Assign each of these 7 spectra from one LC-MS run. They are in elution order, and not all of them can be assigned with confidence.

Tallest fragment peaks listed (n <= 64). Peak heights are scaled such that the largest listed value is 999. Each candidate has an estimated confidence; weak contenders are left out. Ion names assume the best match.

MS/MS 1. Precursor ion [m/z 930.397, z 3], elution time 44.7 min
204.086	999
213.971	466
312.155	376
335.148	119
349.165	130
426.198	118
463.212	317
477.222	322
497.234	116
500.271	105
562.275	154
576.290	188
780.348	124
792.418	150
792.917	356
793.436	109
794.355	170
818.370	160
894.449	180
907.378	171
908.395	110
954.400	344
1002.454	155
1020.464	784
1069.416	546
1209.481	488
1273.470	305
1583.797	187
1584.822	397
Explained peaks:
- internal-PVD, 312.155
- y2, 349.165
- internal-PVDN, 426.198
- y3, 477.222
- internal-PVDNA, 497.234
- internal-KEEI, 500.271
- y4, 576.290
- y6, 794.355
- b8, 907.378
- y7, 954.400
- b9-H2O, 1002.454
- b9, 1020.464
- y8, 1069.416
- y10-CH4SO, 1209.481
- y10, 1273.470
ID: TTC(+57.02)GTKEEIPVDNAGM(+15.99)DC(+57.02)SMVQC(+57.02)R(+14.02), probability 0.25; or TTC(+57.02)GTKEEIPVDNAGM(+15.99)D(+14.02)C(+57.02)SMVQC(+57.02)R, probability 0.15; or none of these, probability 0.60

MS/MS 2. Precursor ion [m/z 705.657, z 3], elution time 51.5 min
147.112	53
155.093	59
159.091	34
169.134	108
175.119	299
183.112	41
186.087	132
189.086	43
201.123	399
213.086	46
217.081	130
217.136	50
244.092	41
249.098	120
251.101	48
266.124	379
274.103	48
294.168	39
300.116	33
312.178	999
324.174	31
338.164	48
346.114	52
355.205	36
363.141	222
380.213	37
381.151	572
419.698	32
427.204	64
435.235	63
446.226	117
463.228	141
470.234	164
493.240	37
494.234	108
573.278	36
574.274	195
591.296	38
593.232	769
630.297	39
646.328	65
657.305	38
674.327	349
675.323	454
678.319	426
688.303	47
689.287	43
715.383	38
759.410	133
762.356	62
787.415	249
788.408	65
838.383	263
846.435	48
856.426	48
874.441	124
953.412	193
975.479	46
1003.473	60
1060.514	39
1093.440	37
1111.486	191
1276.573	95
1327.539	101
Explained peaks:
- y1, 175.119
- internal-IS-H2O, 183.112
- internal-SE-CO, 189.086
- internal-IS, 201.123
- internal-SE, 217.081
- internal-SEG, 274.103
- y2-H2O, 294.168
- y2, 312.178
- y5(2+), 338.164
- b3, 355.205
- y6(2+), 419.698
- y3, 427.204
- b4, 470.234
- b9-H2O(2+), 493.240
- internal-PRN(+0.98)GF, 573.278
- y4, 574.274
- a6, 646.328
- b6-NH3, 657.305
- b6, 674.327
- y5, 675.323
- a7, 759.410
- b7, 787.415
- y6, 838.383
- b8-H2O, 856.426
- b8, 874.441
- y7, 953.412
- b9, 1003.473
- b10, 1060.514
- y9, 1111.486
- b12, 1276.573
- y11, 1327.539
ID: TPRN(+0.98)GFISEGTDYTFDHR as its M+1 isotope, probability 0.90
Chemical formula: C92H132N26O32

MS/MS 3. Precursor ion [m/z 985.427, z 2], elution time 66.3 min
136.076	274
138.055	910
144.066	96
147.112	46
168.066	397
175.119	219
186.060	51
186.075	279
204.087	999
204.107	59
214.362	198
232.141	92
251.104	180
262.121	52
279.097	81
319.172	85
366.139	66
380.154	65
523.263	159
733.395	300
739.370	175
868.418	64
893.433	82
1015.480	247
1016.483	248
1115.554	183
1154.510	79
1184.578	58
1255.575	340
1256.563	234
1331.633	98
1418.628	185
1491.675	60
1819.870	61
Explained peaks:
- imm Y, 136.076
- y1, 175.119
- y2, 232.141
- a2, 251.104
- b2, 279.097
- y3, 319.172
- y5, 523.263
- y7, 733.395
- y8, 893.433
- y10, 1154.510
- y12, 1418.628
ID: DYANSYTC(+57.02)TC(+57.02)PLGFSGR as its M+1 isotope, probability 0.85; or none of these, probability 0.15
Chemical formula: C83H121N23O29S2

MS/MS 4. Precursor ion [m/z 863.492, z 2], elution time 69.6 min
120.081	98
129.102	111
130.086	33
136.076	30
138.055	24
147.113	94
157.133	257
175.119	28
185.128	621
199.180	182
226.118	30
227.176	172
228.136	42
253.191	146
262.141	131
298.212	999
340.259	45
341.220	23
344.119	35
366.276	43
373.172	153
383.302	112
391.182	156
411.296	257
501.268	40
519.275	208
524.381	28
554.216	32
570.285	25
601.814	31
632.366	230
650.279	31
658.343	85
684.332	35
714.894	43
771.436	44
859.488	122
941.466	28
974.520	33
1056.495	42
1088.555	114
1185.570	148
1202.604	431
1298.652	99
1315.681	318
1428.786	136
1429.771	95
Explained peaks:
- y1-H2O, 129.102
- y1-NH3, 130.086
- y1, 147.113
- a2, 157.133
- b2, 185.128
- internal-LL-CO, 199.180
- internal-LL, 227.176
- internal-LN, 228.136
- y2, 262.141
- b3, 298.212
- internal-LLL, 340.259
- internal-LLN, 341.220
- internal-NNN(+0.98), 344.119
- y3-H2O, 373.172
- a4, 383.302
- y3, 391.182
- b4, 411.296
- y4-H2O, 501.268
- y4, 519.275
- b5, 524.381
- y10(2+), 601.814
- y5, 632.366
- y11(2+), 658.343
- y12(2+), 714.894
- y13(2+), 771.436
- y7, 859.488
- y8, 974.520
- y9, 1088.555
- y10-NH3, 1185.570
- y10, 1202.604
- y11-NH3, 1298.652
- y11, 1315.681
- y12, 1428.786
ID: ALLLLNNN(+0.98)NILKEDK, probability 0.98
Chemical formula: C76H132N20O25

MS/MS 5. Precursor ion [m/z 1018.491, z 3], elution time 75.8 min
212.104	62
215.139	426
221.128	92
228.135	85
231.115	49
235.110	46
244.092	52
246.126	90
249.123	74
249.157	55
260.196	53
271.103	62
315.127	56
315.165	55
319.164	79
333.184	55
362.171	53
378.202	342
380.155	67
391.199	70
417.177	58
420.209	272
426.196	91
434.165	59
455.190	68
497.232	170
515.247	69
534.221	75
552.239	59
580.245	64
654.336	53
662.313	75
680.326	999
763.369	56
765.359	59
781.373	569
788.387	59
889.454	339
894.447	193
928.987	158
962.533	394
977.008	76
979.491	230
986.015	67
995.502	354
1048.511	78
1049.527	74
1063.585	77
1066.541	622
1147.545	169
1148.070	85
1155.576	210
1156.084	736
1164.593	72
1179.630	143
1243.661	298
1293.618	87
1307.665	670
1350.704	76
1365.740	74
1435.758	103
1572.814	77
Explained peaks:
- b2, 215.139
- internal-IN, 228.135
- internal-AY, 235.110
- y3, 319.164
- internal-TPY, 362.171
- b3, 378.202
- internal-YIN, 391.199
- y4, 420.209
- internal-PYTGD, 534.221
- y6-H2O, 662.313
- y6, 680.326
- y7-H2O, 763.369
- y7, 781.373
- b8, 979.491
- y9, 995.502
- y10, 1066.541
- y11, 1179.630
ID: TLYINMKDPTTAYSNC(+57.02)IATITPYTGDK as its M+1 isotope, probability 0.55; or TLYINMKDPTTAYSN(+0.98)C(+57.02)IATITPYTGDK, probability 0.35

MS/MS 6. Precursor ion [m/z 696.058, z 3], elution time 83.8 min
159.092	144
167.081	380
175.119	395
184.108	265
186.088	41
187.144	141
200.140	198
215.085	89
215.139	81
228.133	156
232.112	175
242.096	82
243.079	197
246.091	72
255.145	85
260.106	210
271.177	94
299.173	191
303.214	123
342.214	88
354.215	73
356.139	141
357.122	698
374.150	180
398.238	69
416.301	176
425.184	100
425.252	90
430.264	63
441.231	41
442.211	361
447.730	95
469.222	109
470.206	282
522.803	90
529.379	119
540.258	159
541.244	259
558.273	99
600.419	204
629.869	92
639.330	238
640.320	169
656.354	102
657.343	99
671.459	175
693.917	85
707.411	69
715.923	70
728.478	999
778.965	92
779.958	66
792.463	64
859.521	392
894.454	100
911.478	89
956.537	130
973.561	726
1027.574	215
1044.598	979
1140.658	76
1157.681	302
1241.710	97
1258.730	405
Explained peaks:
- y1, 175.119
- internal-AN, 186.088
- internal-TI-CO, 187.144
- y3-NH3(2+), 200.140
- internal-TI, 215.139
- internal-NI, 228.133
- a2, 232.112
- b2-H2O, 242.096
- b2-NH3, 243.079
- internal-MN, 246.091
- b2, 260.106
- internal-VK(+43.01), 271.177
- internal-NIA, 299.173
- y2, 303.214
- internal-AVK(+43.01), 342.214
- b3-H2O, 356.139
- b3-NH3, 357.122
- b3, 374.150
- internal-NIAV, 398.238
- y3, 416.301
- y8(2+), 430.264
- b4-H2O, 469.222
- b4-NH3, 470.206
- y10(2+), 522.803
- y4, 529.379
- b5-H2O, 540.258
- b5-NH3, 541.244
- b5, 558.273
- y5, 600.419
- y12(2+), 629.869
- b6-H2O, 639.330
- b6, 657.343
- y6, 671.459
- y7, 728.478
- y8, 859.521
- b8-H2O, 911.478
- b18(2+), 956.537
- y9, 973.561
- y10-NH3, 1027.574
- y10, 1044.598
- y11-NH3, 1140.658
- y11, 1157.681
- y12-NH3, 1241.710
- y12, 1258.730
ID: QMNIAVK(+43.01)TIANMGAALIKR, probability 0.90
Chemical formula: C89H160N28O25S2

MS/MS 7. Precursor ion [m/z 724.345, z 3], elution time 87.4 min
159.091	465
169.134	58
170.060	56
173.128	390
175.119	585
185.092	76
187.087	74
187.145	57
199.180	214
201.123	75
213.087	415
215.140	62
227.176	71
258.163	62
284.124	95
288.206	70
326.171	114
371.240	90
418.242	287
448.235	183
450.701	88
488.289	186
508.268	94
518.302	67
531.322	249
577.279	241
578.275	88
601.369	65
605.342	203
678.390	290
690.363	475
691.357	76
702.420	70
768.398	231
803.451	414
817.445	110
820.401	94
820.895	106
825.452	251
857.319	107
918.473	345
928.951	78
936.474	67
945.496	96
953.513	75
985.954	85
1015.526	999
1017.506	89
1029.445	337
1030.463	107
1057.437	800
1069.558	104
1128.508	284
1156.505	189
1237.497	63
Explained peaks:
- a2, 173.128
- y1, 175.119
- internal-PD-CO, 185.092
- internal-II-CO, 199.180
- b2, 201.123
- internal-PD, 213.087
- internal-II, 227.176
- y2, 288.206
- internal-PDI, 326.171
- y3, 448.235
- y8(2+), 508.268
- y4, 577.279
- y5, 690.363
- y6, 803.451
- y13(2+), 820.401
- y7, 918.473
- y15(2+), 928.951
- y16(2+), 985.954
- y8, 1015.526
- a9, 1029.445
- b9, 1057.437
- a10, 1128.508
- b10, 1156.505
ID: SLNC(+57.02)GNFLEVPDIIEC(+57.02)LR with a sodium ion in place of a proton (+21.982 Da); the site is not settled, probability 0.90

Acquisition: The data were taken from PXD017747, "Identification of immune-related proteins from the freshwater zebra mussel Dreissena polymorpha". The sample analysed here came from Dreissena polymorpha. The sample was digested using trypsin. The peptides were measured on Q Exactive HF.